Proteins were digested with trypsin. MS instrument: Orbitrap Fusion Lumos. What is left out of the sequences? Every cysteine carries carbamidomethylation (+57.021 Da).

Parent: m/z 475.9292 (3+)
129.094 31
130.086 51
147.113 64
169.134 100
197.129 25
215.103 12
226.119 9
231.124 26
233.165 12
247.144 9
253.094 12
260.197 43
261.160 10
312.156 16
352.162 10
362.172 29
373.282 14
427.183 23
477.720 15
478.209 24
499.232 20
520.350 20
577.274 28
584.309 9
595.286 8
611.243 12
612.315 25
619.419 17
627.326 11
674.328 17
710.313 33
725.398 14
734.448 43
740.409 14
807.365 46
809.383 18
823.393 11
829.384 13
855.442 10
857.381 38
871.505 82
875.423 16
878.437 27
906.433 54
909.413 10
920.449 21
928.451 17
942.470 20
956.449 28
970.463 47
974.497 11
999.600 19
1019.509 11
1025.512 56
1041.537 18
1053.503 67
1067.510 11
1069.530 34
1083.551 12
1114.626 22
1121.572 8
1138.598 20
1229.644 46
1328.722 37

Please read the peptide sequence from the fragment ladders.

With a charge of 3+, the precursor at m/z 475.9292 amounts to 1424.766 Da as a neutral molecule.

The y ladder begins at 19.018 (water plus a proton) and is read from the C-terminus:
y1 147.113: +128.095 = K
y2 260.197: +113.084 = L/I
y3 373.282: +113.085 = L/I
y4 520.350: +147.068 = F
y5 619.419: +99.069 = V
y6 734.448: +115.029 = D
y7 871.505: +137.057 = H
y8 999.600: +128.095 = K
y9 1114.626: +115.026 = D
y10 1229.644: +115.018 = D
y11 1328.722: +99.078 = V
Last y -> MH+ (whole peptide): 97.05 = P

b ions read from the N-terminal end; the starting point is a proton (1.007):
b2 197.129: +196.122 = maybe P + V; order not shown
b3 312.156: +115.027 = D
b4 427.183: +115.027 = D
b? 807.365: +380.182 = an open gap
b? 906.433: +99.068 = V
b? 1053.503: +147.070 = F
From the last b ion to the whole peptide (MH+, less water): 354.26 = an open gap

Peptide matched to the spectrum: PVDDKHDVFLLK, computed mass 1424.766 Da. The mass differences alone cannot distinguish L from I.

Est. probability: 99%
Matched peaks:
147.113,y1
260.197,y2
373.282,y3
520.350,y4
619.419,y5
734.448,y6
871.505,y7
999.600,y8
1114.626,y9
1229.644,y10
1328.722,y11
197.129,b2
312.156,b3
427.183,b4
807.365,b7
906.433,b8
1053.503,b9
130.086,y1-NH3
674.328,b6-H2O
169.134,a2
878.437,a8
1025.512,a9
215.103,internal-VD
233.165,internal-FL-CO
247.144,internal-VF
253.094,internal-HD
261.160,internal-FL
352.162,internal-HDV
362.172,internal-DVF
499.232,internal-HDVF